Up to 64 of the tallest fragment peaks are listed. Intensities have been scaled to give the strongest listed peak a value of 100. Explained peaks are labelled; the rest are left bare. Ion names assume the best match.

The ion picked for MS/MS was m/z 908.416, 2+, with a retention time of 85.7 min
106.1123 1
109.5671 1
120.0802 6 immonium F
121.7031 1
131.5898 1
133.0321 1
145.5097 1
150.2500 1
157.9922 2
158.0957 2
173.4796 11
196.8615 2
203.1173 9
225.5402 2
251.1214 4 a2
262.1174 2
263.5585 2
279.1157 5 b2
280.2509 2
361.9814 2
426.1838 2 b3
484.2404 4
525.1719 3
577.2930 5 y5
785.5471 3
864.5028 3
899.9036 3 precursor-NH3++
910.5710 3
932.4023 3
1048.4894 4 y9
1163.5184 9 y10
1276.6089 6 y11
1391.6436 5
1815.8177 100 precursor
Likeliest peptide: FMFNLDDENIRTSDV
Probability: 90%
Modifications: none | Elemental formula: C78H118N20O28S | Theoretical neutral mass: 1814.8145 Da | Share of listed intensity explained: 68% | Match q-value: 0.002 | Protein match: Pleckstrin homology domain-containing family A member 2 (PLEKHA2, Q9HB19) | Location: 411-425 | Precursor neutral mass: 1814.817 Da | Stretches of unproven order: F1-M2, D7-I10, R11-V15

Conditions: Sample species: Homo sapiens. Recorded for this sample: run type: fraction series; strain: SK-N-MC expressing HLA-A*02:01; material: cells; health: Ewing sarcoma; treatment: untreated; extract: HLA class I peptides (bb7.2 immunoprecipitation); fraction: 10. The experiment did not involve protease digestion of the sample. The mass spectrometer was Orbitrap Fusion.